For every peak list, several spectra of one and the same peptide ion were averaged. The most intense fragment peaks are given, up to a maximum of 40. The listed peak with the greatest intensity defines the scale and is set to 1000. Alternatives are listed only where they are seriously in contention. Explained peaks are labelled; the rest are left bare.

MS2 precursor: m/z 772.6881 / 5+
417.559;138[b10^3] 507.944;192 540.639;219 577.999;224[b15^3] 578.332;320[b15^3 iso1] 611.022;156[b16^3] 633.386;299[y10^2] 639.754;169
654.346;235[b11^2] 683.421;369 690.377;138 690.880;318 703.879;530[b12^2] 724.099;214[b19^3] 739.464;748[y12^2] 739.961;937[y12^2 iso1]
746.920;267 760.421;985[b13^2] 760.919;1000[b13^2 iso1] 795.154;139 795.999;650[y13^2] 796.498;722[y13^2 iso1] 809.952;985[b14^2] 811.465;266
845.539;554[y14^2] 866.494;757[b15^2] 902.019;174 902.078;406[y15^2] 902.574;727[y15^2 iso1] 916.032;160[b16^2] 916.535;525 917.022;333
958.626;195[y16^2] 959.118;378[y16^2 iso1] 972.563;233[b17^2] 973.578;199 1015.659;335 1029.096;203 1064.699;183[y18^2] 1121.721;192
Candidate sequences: {"LYRRFC[Carbamidomethyl]AALVGVIVLVLLIVLIVWLVLRPTKPR": "fairly high"}
Molecular formula: C187H316N48O37S
Calculated monoisotopic mass: 3858.4042 Da
Matched intensity: 74%
Residues the ladder does not order: L1-V10, I22-V23, W24-R33

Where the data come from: Derived from Zea mays. For these spectra the fragmentation method was CID.